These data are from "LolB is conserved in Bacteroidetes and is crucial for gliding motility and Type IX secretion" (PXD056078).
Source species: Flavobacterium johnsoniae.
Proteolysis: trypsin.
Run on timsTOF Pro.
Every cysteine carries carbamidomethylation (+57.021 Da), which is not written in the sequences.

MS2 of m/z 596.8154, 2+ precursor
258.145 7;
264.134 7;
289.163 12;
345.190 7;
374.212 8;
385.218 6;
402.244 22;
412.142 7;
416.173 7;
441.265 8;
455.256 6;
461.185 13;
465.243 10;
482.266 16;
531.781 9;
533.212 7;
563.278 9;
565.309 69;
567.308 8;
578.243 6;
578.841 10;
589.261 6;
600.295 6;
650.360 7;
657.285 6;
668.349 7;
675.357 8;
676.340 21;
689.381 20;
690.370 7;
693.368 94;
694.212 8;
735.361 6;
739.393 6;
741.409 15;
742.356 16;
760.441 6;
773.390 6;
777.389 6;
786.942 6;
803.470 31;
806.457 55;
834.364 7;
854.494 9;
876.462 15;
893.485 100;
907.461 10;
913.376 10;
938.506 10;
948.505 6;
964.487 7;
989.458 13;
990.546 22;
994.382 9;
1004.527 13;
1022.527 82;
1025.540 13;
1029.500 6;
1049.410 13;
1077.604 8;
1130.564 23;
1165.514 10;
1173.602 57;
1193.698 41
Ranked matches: {"GIESLQYINR": "99%"}
Molecular formula: C52H85N15O17
Precursor mass error: -7.2 ppm
Cleavages seen: 7 of 9
Source protein: DNA-binding transcriptional regulator, CsgD family (SAMN05444388_101375, A0A1M5GE17)
Species: Flavobacterium johnsoniae
Measured neutral mass: 1191.616 Da
Order taken from the database: G1-I2, N9-R10
Peak assignments: 289.163 y2, 385.218 y3-NH3, 402.244 y3, 482.266 b5-H2O, 565.309 y4, 676.340 y5-NH3, 693.368 y5, 773.390 b7-H2O, 806.457 y6, 876.462 y7-NH3, 893.485 y7, 1022.527 y8